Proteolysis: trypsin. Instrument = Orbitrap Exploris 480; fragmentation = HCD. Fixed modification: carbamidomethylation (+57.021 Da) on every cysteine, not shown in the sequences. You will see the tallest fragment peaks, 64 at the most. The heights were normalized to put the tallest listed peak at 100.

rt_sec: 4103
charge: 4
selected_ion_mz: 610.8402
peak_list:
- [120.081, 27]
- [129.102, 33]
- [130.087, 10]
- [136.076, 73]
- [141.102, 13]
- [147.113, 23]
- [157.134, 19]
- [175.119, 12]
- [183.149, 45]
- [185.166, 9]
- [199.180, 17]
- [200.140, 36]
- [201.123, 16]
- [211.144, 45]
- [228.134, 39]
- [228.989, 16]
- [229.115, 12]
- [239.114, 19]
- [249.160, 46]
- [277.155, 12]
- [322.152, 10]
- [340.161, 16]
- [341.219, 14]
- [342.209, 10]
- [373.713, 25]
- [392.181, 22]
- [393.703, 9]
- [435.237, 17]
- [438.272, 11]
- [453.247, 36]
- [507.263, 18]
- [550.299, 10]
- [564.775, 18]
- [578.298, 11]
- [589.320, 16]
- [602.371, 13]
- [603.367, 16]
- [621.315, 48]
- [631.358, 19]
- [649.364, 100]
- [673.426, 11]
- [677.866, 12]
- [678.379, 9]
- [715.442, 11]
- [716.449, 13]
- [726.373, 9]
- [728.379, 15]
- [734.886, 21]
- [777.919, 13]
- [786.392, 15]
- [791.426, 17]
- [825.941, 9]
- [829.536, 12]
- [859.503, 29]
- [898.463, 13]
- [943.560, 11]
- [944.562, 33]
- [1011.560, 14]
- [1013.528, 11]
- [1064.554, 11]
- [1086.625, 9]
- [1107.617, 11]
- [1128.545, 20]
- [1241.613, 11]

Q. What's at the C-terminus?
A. K (lysine).

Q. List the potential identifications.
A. THTLPVPLLNILN[Deamidated]GGLHAGNM[Oxidation]LK
Estimated confidence: high, 98%

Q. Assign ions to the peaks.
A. 649.364: b6, 621.315: y12^2+, 183.149: int(LP-CO), 211.144: int(LP), 228.134: int(LN), 200.140: int(LN-CO), 453.247: b4, 129.102: y1-H2O, 859.503: b8, 373.713: b7^2+, 147.113: y1, 734.886: y14^2+, 1128.545: y11, 239.114: b2, 631.358: b6-H2O, 507.263: y10^2+, 564.775: y11^2+, 791.426: y15^2+, 435.237: b4-H2O, 340.161: b3, 589.320: y12-CH4SO^2+, 786.392: y7, 341.219: int(LLN), 677.866: y13^2+, 578.298: y5, 1013.528: y10, 438.272: int(PLLN), 1241.613: y12, 1064.554: y11-CH4SO, 322.152: b3-H2O, 550.299: b5, 130.087: y1-NH3, 1086.625: b10, 726.373: y14-NH3^2+, 393.703: y7^2+

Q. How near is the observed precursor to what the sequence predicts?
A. Expected m/z 610.8400; deviation +0.4 ppm.

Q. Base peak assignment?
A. That's b6 at m/z 649.364, in other words the first 6 residues (THTLPV), charge 1+.

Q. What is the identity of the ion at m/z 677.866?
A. You are looking at y13^2+ at m/z 677.866, which corresponds to the last 13 residues (ILNGGLHAGNMLK), charge 2+.

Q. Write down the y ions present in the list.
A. y1, y5, y7, y10, y11, y12, y13, y14 and y15.